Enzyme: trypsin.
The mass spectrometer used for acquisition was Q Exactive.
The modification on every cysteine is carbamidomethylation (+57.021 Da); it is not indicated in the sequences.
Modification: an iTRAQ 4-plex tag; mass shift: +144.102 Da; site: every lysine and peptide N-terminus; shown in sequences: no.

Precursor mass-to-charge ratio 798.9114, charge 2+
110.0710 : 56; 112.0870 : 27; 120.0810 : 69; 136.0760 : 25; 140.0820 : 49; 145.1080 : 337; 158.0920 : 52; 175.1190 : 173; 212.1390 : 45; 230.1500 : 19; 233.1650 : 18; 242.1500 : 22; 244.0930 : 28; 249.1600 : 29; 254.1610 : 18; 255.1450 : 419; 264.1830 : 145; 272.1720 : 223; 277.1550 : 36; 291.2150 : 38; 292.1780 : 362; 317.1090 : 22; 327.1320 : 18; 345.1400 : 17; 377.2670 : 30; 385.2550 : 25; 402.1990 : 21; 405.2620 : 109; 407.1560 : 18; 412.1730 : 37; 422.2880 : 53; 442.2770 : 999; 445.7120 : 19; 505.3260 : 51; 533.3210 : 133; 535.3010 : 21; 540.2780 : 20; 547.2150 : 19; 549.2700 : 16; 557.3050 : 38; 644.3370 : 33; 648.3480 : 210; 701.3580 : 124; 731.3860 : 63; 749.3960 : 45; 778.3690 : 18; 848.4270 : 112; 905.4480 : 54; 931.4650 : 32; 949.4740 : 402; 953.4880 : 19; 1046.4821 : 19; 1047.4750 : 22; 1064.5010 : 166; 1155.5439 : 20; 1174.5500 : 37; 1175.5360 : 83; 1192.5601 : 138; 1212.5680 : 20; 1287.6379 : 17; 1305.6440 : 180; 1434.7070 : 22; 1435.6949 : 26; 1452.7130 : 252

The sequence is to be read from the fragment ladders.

The neutral mass is 1595.808 Da for the 2+ precursor at m/z 798.9114.

From a start of water plus a proton (19.018), the y ions read from the C-terminal end:
y1 175.1190: +156.1012 = R
y2 272.1720: +97.0530 = P
y3 385.2550: +113.0830 = L/I
y4 442.2770: +57.0220 = G
y5 557.3050: +115.0280 = D
y6 644.3370: +87.0320 = S
y7 701.3580: +57.0210 = G
y8 848.4270: +147.0690 = F
y9 949.4740: +101.0470 = T
y10 1064.5010: +115.0270 = D
y11 1192.5601: +128.0591 = Q
y12 1305.6440: +113.0839 = L/I
The gap from the last y ion to the whole peptide (MH+) is 291.17, which corresponds to F with the terminal +144.10

b-ion series, N-terminus onward, starting at 1.007 (a proton):
b1 292.1780: +291.1707 = F with the terminal +144.10
b2 405.2620: +113.0840 = L/I
b3 533.3210: +128.0590 = Q
b4 648.3480: +115.0270 = D
b5 749.3960: +101.0480 = T
b7 953.4880: +204.0920 = possibly F + G
b9 1155.5439: +202.0559 = possibly D + S
b10 1212.5680: +57.0241 = G
Remainder from the last b ion to MH+ minus water: 366.24 = a gap of unknown composition

The matching sequence is FLQDTFGSDGLPR, which has a calculated mass of 1595.807 Da. Telling L from I takes more than these masses.

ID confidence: confident, 99%
Ion assignments:
175.1190	y1
272.1720	y2
385.2550	y3
442.2770	y4
557.3050	y5
644.3370	y6
701.3580	y7
848.4270	y8
949.4740	y9
1064.5010	y10
1192.5601	y11
1305.6440	y12
292.1780	b1
405.2620	b2
533.3210	b3
648.3480	b4
749.3960	b5
953.4880	b7
1155.5439	b9
1212.5680	b10
158.0920	y1-NH3
254.1610	y2-H2O
255.1450	y2-NH3
540.2780	y5-NH3
931.4650	y9-H2O
1046.4821	y10-H2O
1047.4750	y10-NH3
1174.5500	y11-H2O
1175.5360	y11-NH3
1287.6379	y12-H2O
731.3860	b5-H2O
264.1830	a1
377.2670	a2
505.3260	a3
242.1500	LQ internal
244.0930	QD internal
317.1090	GSDG internal
327.1320	QDT-H2O internal
345.1400	QDT internal
407.1560	FGSD internal
112.0870	immonium R-NH3
120.0810	immonium F
145.1080	cleaved tag